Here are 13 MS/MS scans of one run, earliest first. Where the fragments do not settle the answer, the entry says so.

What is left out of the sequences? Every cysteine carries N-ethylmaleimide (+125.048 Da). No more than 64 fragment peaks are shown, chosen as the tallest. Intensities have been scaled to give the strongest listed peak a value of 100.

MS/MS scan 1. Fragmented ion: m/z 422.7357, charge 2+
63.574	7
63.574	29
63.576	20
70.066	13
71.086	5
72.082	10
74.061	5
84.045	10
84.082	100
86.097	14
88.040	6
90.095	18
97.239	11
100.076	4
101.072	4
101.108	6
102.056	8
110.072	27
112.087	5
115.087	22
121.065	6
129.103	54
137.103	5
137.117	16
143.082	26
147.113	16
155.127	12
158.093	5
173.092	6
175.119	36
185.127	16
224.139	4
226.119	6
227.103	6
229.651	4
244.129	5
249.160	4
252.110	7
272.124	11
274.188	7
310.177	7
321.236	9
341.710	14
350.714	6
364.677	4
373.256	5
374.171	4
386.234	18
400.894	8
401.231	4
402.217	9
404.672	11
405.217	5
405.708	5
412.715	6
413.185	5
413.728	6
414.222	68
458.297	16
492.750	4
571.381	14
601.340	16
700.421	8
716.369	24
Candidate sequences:
* KDNNVVR (0.90)
Calculated monoisotopic mass: 843.4563 Da
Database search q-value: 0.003
Organism: Drosophila melanogaster
Residues whose order the peaks leave open: none
Fragment matches: 84.08 = immonium K-NH3, 414.22 = p-NH3++, 175.12 = y1, 716.37 = y6, 601.34 = y5, 72.08 = immonium V, 274.19 = y2, 88.04 = immonium D, 413.73 = p-H2O++, 227.10 = b2-NH3, 101.11 = a1, 226.12 = b2-H2O, 373.26 = y3, 158.09 = y1-NH3, 112.09 = immonium R-NH3, 244.13 = b2

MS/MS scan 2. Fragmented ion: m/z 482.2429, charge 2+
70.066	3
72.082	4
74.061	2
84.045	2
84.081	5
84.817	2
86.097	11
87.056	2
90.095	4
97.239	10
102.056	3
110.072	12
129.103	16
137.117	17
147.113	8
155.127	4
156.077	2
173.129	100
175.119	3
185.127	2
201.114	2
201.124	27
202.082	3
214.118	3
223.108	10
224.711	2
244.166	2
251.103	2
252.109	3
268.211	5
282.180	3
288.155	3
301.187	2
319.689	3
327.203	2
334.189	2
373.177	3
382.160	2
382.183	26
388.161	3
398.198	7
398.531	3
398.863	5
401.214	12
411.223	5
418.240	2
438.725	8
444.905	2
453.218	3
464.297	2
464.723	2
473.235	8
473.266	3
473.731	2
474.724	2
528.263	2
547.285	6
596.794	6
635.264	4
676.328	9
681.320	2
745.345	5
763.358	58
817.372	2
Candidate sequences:
* SLSEERDK (0.95)
Calculated monoisotopic mass: 962.4669 Da
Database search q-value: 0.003
Organism: Drosophila melanogaster
Residues whose order the peaks leave open: R6-D7
Fragment matches: 173.13 = a2, 763.36 = y6, 201.12 = b2, 382.18 = y6++, 129.10 = y1-H2O, 401.21 = y3-NH3, 86.10 = immonium L/I, 676.33 = y5, 473.24 = p-H2O++, 147.11 = y1, 438.73 = y7++, 547.29 = y4, 84.08 = immonium K-NH3, 745.35 = y6-H2O, 102.06 = immonium E, 288.16 = b3, 373.18 = y6-H2O++, 418.24 = y3, 817.37 = b7, 84.05 = immonium E-H2O, 473.73 = p-NH3++

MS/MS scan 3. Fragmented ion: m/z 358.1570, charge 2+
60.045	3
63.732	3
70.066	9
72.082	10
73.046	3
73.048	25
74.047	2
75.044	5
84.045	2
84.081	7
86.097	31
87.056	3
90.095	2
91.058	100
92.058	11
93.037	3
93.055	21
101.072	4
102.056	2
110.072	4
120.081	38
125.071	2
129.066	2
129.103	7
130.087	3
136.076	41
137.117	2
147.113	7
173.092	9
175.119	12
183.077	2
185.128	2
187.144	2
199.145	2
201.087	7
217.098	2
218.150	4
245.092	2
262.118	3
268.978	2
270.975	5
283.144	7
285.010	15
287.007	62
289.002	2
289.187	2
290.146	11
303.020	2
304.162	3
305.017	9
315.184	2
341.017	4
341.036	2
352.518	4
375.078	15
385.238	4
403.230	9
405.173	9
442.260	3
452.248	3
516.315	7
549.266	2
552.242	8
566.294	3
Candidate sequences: no confident match

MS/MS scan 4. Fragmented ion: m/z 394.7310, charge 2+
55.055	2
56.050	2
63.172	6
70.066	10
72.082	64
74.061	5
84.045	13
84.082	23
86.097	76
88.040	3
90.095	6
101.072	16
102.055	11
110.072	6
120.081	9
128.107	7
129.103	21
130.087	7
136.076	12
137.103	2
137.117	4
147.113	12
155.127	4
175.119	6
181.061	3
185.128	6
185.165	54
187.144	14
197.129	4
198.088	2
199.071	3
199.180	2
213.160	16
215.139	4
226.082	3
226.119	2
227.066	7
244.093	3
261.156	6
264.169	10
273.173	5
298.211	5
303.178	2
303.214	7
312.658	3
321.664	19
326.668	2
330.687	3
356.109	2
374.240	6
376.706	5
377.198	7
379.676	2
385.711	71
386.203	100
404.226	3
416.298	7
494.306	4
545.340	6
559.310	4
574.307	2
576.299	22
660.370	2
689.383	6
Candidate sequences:
* VLSDLNK (0.75)
* anything else (0.25)
Fragment matches: 86.10 = immonium L/I, 72.08 = immonium V, 185.17 = a2, 84.08 = immonium K-NH3, 576.30 = y5, 129.10 = y1-H2O, 213.16 = b2, 147.11 = y1, 130.09 = y1-NH3, 261.16 = y2, 689.38 = y6, 374.24 = y3, 88.04 = immonium D

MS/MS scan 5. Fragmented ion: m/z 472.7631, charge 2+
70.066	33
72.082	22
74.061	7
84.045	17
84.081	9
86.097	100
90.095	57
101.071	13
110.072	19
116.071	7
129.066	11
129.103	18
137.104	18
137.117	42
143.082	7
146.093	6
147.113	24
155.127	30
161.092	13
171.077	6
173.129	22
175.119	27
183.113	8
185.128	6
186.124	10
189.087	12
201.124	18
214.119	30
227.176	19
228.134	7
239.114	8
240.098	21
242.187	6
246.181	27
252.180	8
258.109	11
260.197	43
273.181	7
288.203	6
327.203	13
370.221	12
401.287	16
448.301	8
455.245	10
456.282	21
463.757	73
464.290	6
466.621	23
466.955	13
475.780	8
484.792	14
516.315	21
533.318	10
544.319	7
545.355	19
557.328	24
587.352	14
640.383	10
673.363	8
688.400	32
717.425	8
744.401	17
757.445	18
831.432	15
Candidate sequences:
* QQTADLIR (0.90)
Calculated monoisotopic mass: 943.5087 Da
Residues whose order the peaks leave open: none
Fragment matches: 86.10 = immonium L/I, 463.76 = p-H2O++, 688.40 = y6, 175.12 = y1, 240.10 = b2-NH3, 516.32 = y4, 84.05 = immonium Q-NH3, 401.29 = y3, 587.35 = y5, 101.07 = a1, 239.11 = b2-H2O, 74.06 = immonium T, 288.20 = y2

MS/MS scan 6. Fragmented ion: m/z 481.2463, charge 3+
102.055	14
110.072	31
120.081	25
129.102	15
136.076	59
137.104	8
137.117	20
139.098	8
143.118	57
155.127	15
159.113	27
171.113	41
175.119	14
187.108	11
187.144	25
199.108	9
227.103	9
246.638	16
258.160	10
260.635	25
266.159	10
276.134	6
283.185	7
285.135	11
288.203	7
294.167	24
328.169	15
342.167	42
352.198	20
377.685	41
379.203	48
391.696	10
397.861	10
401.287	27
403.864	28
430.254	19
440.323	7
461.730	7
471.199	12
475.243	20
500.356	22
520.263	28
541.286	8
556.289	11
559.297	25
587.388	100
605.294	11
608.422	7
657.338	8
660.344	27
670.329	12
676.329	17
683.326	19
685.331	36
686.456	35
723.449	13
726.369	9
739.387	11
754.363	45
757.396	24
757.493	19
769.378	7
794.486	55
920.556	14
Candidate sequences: none found
Some peaks fit a peptide that may have been co-isolated: RHPEYAVSVLLR, 3+, precursor 480.61. Ions: 175.12 = y1, 288.20 = y2, 294.17 = b2, 401.29 = y3, 500.36 = y4, 520.26 = b4, 587.39 = y5, 683.33 = b5, 686.46 = y6, 754.36 = b6, 757.49 = y7, 920.56 = y8

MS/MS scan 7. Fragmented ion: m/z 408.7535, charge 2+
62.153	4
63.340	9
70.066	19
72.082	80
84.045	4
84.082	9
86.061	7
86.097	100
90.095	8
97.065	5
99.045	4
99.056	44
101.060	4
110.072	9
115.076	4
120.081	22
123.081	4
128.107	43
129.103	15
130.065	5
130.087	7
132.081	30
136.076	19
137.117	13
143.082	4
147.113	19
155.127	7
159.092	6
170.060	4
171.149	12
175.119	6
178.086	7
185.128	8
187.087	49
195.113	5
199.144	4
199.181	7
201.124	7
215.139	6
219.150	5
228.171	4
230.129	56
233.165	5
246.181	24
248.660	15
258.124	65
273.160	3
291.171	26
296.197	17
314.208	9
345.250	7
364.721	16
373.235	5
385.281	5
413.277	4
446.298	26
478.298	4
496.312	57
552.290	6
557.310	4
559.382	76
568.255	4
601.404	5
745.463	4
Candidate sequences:
* AWITVVK (0.95)
Calculated monoisotopic mass: 815.4905 Da
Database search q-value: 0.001
Organism: Drosophila melanogaster
Residues whose order the peaks leave open: none
Fragment matches: 86.10 = immonium L/I, 72.08 = immonium V, 559.38 = y5, 258.12 = b2, 230.13 = a2, 446.30 = y4, 246.18 = y2, 147.11 = y1, 296.20 = int(ITV-H2O), 364.72 = y6-NH3++, 129.10 = y1-H2O, 171.15 = int(VV-CO), 84.08 = immonium K-NH3, 314.21 = int(ITV), 345.25 = y3, 201.12 = int(TV), 130.09 = y1-NH3, 215.14 = y4-NH3++, 159.09 = immonium W, 373.24 = y6++, 413.28 = int(ITVV), 199.14 = int(VV), 228.17 = y2-H2O, 745.46 = y6

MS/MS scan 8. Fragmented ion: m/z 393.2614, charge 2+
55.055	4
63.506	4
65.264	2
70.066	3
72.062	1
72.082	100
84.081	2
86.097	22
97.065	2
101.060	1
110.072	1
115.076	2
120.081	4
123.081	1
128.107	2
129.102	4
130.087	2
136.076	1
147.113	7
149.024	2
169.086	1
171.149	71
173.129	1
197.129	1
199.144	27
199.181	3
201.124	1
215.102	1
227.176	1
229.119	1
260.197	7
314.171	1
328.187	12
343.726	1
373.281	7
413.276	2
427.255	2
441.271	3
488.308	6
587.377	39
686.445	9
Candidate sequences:
* VVVDLLK (0.95)
Calculated monoisotopic mass: 784.5058 Da
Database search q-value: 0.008
Organism: Drosophila melanogaster
Residues whose order the peaks leave open: none
Fragment matches: 72.08 = immonium V, 171.15 = a2, 587.38 = y5, 199.14 = b2, 86.10 = immonium L/I, 328.19 = int(VDL), 686.45 = y6, 147.11 = y1, 373.28 = y3, 260.20 = y2, 488.31 = y4, 129.10 = y1-H2O, 199.18 = int(LL-CO), 441.27 = int(VDLL), 84.08 = immonium K-NH3, 130.09 = y1-NH3, 427.26 = int(VVDL), 314.17 = int(VVD), 227.18 = int(LL), 215.10 = int(VD), 229.12 = int(DL), 201.12 = int(DL-CO), 343.73 = y6++

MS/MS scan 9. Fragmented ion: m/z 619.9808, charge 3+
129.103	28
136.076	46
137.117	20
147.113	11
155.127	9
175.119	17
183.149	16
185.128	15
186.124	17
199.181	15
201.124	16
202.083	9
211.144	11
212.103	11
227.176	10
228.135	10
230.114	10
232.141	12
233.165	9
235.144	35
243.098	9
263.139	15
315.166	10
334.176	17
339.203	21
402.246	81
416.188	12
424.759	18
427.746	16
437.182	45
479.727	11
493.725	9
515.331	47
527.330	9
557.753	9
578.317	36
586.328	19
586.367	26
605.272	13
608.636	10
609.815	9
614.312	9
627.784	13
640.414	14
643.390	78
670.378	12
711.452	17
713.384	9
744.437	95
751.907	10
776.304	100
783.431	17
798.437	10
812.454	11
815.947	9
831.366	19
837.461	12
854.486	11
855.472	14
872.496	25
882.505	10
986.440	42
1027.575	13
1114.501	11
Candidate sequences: no reliable match

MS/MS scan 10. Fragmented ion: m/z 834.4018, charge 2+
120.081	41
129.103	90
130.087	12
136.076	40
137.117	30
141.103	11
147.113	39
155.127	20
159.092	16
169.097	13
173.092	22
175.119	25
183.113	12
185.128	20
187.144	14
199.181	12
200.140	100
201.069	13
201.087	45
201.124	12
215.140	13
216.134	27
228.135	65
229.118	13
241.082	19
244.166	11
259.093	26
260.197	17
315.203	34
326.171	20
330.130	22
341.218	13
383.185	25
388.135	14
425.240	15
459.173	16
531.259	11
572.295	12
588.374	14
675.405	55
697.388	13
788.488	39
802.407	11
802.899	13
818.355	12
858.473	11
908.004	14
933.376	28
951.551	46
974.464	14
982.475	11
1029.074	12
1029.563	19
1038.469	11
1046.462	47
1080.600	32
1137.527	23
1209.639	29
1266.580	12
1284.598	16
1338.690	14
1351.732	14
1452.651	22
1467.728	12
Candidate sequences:
* SKWEYYDAM[Oxidation]AFLK (0.60)
* anything else (0.40)
Fragment matches: 129.10 = y1-H2O, 120.08 = immonium F, 136.08 = immonium Y, 147.11 = y1, 216.13 = b2, 1137.53 = y9, 1452.65 = y11, 260.20 = y2, 159.09 = immonium W, 974.46 = y8, 1266.58 = y10, 130.09 = y1-NH3, 531.26 = b4

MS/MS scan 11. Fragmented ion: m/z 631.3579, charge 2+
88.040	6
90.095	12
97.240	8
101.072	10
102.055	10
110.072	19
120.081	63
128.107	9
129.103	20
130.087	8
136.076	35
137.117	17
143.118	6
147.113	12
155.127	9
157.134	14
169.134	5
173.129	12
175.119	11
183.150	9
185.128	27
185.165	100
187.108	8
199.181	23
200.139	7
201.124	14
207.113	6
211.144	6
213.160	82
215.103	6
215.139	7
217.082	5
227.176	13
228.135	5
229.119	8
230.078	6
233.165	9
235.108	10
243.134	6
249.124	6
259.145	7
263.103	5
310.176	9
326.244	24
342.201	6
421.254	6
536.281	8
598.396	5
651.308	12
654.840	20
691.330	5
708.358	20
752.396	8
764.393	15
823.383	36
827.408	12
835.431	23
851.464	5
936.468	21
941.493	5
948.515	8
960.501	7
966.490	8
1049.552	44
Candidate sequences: no peptide assigned

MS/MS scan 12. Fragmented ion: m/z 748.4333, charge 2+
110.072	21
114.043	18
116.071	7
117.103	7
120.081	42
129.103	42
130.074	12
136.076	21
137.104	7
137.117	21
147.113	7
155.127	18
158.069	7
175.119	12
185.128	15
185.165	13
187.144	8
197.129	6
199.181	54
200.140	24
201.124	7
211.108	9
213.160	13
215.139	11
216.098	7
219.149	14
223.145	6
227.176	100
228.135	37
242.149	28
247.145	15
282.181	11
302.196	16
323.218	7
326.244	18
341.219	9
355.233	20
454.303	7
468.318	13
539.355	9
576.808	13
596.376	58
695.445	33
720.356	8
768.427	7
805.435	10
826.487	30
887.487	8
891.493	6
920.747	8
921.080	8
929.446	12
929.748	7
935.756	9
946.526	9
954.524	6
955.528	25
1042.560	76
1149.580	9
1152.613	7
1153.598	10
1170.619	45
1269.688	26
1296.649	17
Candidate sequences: unknown

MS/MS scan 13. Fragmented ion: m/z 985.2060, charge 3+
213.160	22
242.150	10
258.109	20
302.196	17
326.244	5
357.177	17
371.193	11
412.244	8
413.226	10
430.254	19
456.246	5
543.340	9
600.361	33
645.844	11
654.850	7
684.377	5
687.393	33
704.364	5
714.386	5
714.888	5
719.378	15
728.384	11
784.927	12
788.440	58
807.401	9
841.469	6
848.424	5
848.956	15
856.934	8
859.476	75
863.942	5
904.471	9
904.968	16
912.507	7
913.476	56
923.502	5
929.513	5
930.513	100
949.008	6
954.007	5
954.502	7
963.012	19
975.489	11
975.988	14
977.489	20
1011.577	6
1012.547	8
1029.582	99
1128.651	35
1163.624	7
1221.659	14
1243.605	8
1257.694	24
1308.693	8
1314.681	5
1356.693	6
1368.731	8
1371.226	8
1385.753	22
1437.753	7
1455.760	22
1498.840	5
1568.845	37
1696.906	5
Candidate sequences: unassigned

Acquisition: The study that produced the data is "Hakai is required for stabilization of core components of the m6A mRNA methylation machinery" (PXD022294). The sample was sourced from Drosophila melanogaster. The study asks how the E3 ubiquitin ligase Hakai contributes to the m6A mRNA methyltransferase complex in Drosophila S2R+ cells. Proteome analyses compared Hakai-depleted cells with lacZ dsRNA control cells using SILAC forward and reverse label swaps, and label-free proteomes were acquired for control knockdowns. Recorded for this sample: strain: S2R+; material: cells; silac mix: Hakai knockdown (heavy) vs lacZ control knockdown (light), forward. The protein sample was treated with trypsin for digestion. The fragmentation method was HCD, and the measurements were made on Q Exactive Plus.